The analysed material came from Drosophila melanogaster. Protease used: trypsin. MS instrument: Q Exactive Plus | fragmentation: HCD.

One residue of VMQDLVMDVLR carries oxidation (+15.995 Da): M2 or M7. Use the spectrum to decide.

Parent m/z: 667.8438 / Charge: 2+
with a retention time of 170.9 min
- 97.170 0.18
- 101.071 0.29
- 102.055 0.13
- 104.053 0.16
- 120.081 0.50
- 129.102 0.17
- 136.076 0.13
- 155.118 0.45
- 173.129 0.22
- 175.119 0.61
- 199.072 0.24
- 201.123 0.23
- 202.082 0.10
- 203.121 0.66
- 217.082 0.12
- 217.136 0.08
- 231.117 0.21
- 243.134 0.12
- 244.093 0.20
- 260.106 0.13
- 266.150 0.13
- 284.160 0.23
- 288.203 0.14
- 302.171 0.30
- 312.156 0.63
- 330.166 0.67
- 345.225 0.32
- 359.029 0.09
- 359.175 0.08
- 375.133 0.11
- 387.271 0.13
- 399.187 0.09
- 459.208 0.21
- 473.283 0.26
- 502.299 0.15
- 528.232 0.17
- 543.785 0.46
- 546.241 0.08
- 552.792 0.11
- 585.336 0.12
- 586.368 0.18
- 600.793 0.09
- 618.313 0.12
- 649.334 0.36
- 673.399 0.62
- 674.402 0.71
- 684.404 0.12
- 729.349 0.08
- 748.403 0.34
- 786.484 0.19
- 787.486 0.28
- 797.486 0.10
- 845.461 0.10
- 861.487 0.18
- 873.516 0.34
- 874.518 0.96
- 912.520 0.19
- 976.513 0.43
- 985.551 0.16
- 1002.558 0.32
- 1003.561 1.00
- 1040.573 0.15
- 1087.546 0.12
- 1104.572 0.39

The modification resides on M7; written in full, VMQDLVM(+15.99)DVLR. Checked against y5 at 649.334, y8 at 976.513 and y9 at 1104.572: M7 fits, no fit for M2.

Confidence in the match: 0.99
Assigned peaks: 203.121: a2 | 175.119: y1 | 543.785: y9-H2O^2+ | 976.513: y8 | 1104.572: y9 | 649.334: y5 | 748.403: y6 | 101.071: immonium Q | 231.117: b2 | 912.520: y8-CH4SO | 861.487: y7 | 104.053: immonium M | 502.299: y4 | 1040.573: y9-CH4SO | 288.203: y2 | 387.271: y3 | 618.313: y10^2+ | 585.336: y5-CH4SO | 1087.546: y9-NH3 | 684.404: y6-CH4SO | 375.133: internal-MQD | 552.792: y9^2+ | 797.486: y7-CH4SO | 359.175: b3